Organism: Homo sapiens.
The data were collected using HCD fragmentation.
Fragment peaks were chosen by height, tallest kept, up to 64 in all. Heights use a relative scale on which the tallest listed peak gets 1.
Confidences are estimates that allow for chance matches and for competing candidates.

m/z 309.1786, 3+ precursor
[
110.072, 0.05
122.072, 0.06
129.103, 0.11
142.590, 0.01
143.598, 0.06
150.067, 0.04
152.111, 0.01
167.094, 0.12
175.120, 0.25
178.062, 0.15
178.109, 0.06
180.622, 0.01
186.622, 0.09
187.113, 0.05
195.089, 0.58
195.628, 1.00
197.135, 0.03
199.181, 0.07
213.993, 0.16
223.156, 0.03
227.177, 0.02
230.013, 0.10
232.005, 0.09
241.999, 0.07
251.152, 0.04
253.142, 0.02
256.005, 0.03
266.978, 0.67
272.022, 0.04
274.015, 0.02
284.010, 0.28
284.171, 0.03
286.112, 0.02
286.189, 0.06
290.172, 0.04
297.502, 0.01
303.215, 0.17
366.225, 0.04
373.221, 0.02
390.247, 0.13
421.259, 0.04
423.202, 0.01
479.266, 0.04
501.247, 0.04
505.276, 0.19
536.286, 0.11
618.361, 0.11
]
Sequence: GHILDSKR - 99%
Modified residues: none
Elemental formula: C39H68N14O12
Theoretical neutral mass: 924.5141 Da
Mass error: -0.2 ppm
Share of listed intensity explained: 62%
Protein match: Leucine carboxyl methyltransferase 1 (LCMT1, Q9UIC8)
Organism: Homo sapiens
Precursor neutral mass: 924.514 Da
Stretches of unproven order: none
Peak annotations:
110.072 → H immonium
143.598 → y2-NH3^2+
152.111 → y2^2+
167.094 → a2
175.120 → y1
186.622 → y3-H2O^2+
187.113 → y3-NH3^2+
195.089 → b2
195.628 → y3^2+
199.181 → IL-CO internal
223.156 → HI-CO internal
227.177 → IL internal
251.152 → HI internal
253.142 → y4^2+
286.189 → y2-NH3
290.172 → y7^3+
303.215 → y2
366.225 → y6^2+
373.221 → y3-NH3
390.247 → y3
421.259 → b4
479.266 → HILD internal
505.276 → y4
536.286 → b5
618.361 → y5